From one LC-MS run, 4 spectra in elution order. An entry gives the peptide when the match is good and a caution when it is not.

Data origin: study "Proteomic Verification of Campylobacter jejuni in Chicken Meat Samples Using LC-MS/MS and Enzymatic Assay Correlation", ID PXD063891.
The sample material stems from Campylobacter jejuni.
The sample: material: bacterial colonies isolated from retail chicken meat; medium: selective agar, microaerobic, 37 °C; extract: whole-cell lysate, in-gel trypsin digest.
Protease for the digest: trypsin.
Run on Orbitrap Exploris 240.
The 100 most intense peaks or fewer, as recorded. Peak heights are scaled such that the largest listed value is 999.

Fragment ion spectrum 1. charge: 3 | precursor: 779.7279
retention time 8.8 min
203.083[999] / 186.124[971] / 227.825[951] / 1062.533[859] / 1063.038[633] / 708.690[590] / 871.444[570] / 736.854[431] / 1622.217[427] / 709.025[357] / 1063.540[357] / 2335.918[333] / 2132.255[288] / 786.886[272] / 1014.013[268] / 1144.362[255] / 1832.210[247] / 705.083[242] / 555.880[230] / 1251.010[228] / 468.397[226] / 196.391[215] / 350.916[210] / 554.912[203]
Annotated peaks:
- a2, 186.12
- y21+++, 708.69
- y21+++ isotope, 709.03
- y14++, 736.85
- y17++, 871.44
- y20++, 1014.01
- y21++, 1062.53
- y21++ isotope, 1063.04
- y21++ 2nd isotope, 1063.54
Call: NVPAVDGIVENSPEHAGPHGGKR, probability 0.60

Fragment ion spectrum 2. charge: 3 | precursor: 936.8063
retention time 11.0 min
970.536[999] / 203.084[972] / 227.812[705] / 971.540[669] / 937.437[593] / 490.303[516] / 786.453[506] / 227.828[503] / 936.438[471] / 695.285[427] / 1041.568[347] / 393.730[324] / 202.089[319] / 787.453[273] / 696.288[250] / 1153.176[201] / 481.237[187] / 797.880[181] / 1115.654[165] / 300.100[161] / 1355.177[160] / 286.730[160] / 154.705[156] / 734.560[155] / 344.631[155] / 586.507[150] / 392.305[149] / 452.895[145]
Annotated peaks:
- y8++, 393.73
- y4, 490.30
- y8, 786.45
- y8 isotope, 787.45
- y10, 970.54
- y10 isotope, 971.54
- y11, 1041.57
Call: SNKPSINSPM(+15.99)VGTFYQAPSPGAAPFVK, probability 0.60

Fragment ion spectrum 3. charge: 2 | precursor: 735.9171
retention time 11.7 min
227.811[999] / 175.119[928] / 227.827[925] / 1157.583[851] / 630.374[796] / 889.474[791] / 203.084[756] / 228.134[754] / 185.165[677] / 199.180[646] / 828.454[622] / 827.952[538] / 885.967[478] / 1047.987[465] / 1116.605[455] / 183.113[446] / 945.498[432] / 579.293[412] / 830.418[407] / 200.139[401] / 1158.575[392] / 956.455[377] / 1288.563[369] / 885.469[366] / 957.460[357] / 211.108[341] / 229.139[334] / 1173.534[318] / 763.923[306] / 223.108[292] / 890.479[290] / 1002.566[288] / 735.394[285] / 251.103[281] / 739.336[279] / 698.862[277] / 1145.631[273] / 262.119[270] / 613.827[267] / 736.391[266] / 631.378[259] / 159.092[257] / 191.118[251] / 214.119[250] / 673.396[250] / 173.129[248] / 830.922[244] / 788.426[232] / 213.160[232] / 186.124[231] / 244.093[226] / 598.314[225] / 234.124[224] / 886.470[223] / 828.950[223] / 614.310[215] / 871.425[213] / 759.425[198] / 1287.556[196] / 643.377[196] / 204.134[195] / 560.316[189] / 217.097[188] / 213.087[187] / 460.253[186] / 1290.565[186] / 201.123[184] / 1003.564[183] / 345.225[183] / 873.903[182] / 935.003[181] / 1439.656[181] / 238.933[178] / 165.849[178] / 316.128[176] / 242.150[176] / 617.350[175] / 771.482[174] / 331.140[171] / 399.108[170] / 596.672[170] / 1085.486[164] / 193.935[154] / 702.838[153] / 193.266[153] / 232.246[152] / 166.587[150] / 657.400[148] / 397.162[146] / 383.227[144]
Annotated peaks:
- y1, 175.12
- a2, 199.18
- y5, 560.32
- y11-H2O++, 613.83
- y6, 673.40
- y7, 788.43
- y8, 889.47
- y8 isotope, 890.48
- y9, 1002.57
- y9 isotope, 1003.56
- y10, 1116.61
Call: LLQNITDLNLSAR, probability 0.95
Formula: C63H111N19O21 | Theoretical neutral mass: 1469.8202 Da | Mass error: -0.4 ppm | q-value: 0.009

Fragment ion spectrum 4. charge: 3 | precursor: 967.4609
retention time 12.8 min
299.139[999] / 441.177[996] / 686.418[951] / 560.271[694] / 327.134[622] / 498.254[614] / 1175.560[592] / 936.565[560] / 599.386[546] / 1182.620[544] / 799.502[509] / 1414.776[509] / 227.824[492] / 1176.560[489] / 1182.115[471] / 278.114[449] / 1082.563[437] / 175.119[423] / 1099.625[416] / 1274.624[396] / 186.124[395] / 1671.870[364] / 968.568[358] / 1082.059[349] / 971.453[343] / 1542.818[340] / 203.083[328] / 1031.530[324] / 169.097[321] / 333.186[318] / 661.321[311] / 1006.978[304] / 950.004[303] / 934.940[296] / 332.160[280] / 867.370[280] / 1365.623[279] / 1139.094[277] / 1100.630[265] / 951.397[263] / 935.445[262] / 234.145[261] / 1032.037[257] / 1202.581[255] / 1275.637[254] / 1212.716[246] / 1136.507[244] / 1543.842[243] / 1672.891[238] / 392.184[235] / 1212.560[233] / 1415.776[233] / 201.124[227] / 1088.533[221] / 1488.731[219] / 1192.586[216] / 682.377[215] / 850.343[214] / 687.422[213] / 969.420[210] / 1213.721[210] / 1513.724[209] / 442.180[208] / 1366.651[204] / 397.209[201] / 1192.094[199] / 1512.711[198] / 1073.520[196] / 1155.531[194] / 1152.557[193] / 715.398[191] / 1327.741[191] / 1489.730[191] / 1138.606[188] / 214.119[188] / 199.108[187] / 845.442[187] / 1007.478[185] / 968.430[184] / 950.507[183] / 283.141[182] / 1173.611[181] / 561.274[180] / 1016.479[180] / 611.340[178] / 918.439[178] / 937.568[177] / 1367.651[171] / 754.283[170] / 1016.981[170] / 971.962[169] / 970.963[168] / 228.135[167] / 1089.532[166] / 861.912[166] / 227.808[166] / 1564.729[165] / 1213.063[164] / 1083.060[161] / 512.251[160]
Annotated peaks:
- y3++, 199.11
- y2, 234.15
- y3, 397.21
- y4, 498.25
- y5, 611.34
- y6, 682.38
- b6, 754.28
- y7, 845.44
- b7-NH3, 850.34
- b7, 867.37
- b8-NH3, 951.40
- y9, 1088.53
- y9 isotope, 1089.53
- b10, 1136.51
- y10, 1175.56
- y10 isotope, 1176.56
- y11, 1274.62
- y11 isotope, 1275.64
- y13, 1488.73
- y13 isotope, 1489.73
Call: NSNQM(+15.99)YITPAYIDVVSNEYAITYSK, probability 0.99
Formula: C129H194N30O44S | Theoretical neutral mass: 2899.3586 Da | Mass error: +0.8 ppm | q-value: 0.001